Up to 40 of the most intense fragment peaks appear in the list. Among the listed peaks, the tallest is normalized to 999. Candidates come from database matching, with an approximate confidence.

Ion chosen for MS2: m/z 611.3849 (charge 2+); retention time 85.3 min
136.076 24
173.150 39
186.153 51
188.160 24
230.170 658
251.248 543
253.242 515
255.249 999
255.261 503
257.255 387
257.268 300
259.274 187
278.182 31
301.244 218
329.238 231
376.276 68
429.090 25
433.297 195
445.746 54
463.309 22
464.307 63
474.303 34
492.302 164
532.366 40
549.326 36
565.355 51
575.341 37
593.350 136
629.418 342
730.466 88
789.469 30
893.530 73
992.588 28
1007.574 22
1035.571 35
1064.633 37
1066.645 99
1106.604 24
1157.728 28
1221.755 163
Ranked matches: {"[TMT6plex]-VYTPVGK[TMT6plex]": "almost certain, 99%"}
Calculated monoisotopic mass: 1220.7535 Da | Precursor mass error: +1.5 ppm | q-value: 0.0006 | Protein match: Aminopeptidase (A0A3Q2E5U5) | Position in protein: 283-289 | Organism: Cyprinodon variegatus | Precursor neutral mass: 1220.755 Da | Residues whose order the peaks leave open: none
Fragment matches: y1 376.276, y2 433.297, y3 532.366, y4 629.418, y5 730.466, y6 893.530, b1 329.238, b2 492.302, b3 593.350, b5 789.469, b3-H2O 575.341, a1 301.244, a2 464.307, a3 565.355, precursor 1221.755, immonium Y 136.076, whole tag 230.170

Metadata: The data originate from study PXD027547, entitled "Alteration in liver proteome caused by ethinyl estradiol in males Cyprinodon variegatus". Source species: Cyprinodon variegatus. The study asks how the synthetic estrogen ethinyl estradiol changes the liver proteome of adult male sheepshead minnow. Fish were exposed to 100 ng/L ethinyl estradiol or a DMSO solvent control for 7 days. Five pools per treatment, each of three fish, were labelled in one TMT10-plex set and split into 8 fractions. Sample details: run type: fraction series; material: liver; sex: male; TMT mix: 5 ethinyl estradiol 100 ng/L pools and 5 solvent control (DMSO) pools; time: 7 days exposure. The enzyme used for digestion was trypsin. The instrument used was LTQ Orbitrap Elite.